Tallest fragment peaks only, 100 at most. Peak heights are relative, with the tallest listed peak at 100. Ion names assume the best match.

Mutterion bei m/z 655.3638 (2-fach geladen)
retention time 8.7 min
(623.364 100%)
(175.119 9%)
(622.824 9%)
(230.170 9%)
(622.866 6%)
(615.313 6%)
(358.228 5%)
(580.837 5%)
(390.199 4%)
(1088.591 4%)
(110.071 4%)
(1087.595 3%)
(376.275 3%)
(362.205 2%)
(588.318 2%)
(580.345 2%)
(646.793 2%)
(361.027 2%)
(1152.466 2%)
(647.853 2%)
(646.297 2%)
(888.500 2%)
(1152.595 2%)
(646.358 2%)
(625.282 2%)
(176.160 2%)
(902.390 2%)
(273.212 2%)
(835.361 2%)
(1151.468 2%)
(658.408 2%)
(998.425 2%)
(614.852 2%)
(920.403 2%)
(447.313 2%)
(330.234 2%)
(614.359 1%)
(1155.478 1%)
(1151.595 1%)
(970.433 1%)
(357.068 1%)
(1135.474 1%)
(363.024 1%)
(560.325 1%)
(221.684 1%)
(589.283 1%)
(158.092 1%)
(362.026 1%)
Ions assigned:
623.364 precursor-CH4SO++
230.170 intact tag
358.228 b1
376.275 y1
588.318 b3
888.500 y6-CH4SO
646.358 precursor-H2O++
658.408 y4-CH4SO
447.313 y2
330.234 a1
560.325 a3
Likeliest peptide: (tmt)-QTEM(ox)QAK(tmt)
How sure: good, 90%
Mods: a TMT 6/10/11-plex tag on the N-terminus, oxidation on M4 and a TMT 6/10/11-plex tag on K7; Elemental formula: C49[13C]8H98N12[15N]2O18S; Theoretical neutral mass: 1308.7113 Da; Precursor error: +1.3 ppm; Intensity explained: 57%; Backbone bonds with an ion: 4 of 6; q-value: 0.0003; Organism: Oceanidesulfovibrio marinus; Precursor neutral mass: 1308.713 Da; Residues whose order the peaks leave open: T2-E3, M4-Q5

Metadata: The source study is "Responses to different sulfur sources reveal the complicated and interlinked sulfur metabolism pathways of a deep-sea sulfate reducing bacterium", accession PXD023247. The specimen is from Oceanidesulfovibrio marinus. Conditions of this sample: run type: fraction series; strain: CS1; material: cells. Digested with trypsin. Note that the data were acquired on Q Exactive Plus with HCD fragmentation.